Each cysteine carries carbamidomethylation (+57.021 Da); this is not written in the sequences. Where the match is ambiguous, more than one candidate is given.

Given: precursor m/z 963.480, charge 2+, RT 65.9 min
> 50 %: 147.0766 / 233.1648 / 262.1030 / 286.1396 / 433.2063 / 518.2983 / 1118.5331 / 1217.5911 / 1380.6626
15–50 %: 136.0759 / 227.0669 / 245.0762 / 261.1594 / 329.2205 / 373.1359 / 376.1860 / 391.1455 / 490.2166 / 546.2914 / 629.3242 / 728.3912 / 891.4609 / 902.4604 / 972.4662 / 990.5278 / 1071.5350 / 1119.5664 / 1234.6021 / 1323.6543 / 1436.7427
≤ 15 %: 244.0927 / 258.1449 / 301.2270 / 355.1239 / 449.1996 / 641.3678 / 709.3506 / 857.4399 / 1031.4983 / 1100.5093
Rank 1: FLDGIYVSEKGNIVEDQ
Est. probability: 99%
Next best: none in contention
Formula: C86H132N20O30; Monoisotopic mass: 1924.9418 Da; Cleavages seen: 13 of 16; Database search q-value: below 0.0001; From protein: Large ribosomal subunit protein uL6 alpha-beta domain-containing protein (SMACR_04274, A0A8S9A2S4); Position in protein: 177-193; Neutral mass: 1924.945 Da; Residues whose order the peaks leave open: F1-L2, K10-N12
Annotation: y1+ at 147.0766 | y2+ at 262.1030 | y3+ at 391.1455 | y4+ at 490.2166 | y8+ at 902.4604 | y9+ at 1031.4983 | y10+ at 1118.5331 | y11+ at 1217.5911 | y12+ at 1380.6626 | b2+ at 261.1594 | b3+ at 376.1860 | b4+ at 433.2063 | b5+ at 546.2914 | b6+ at 709.3506 | b12+ at 1323.6543 | b13+ at 1436.7427 | y2-H2O+ at 244.0927 | y2-NH3+ at 245.0762 | y3-H2O+ at 373.1359 | y10-H2O+ at 1100.5093 | a2+ at 233.1648 | a5+ at 518.2983 | internal EK at 258.1449 | internal LDG at 286.1396 | internal DGIY at 449.1996 | imm Y at 136.0759

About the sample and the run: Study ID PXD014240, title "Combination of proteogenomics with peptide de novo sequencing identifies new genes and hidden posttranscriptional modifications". Organism of origin: Sordaria macrospora. Sample details: strain: R19027 (wild type); genotype: wild type; genome: PRJNA391581; material: mycelium; time: 7 days; medium: BMM liquid medium; method: trypsin digestion, pH 8. Proteins were digested with trypsin.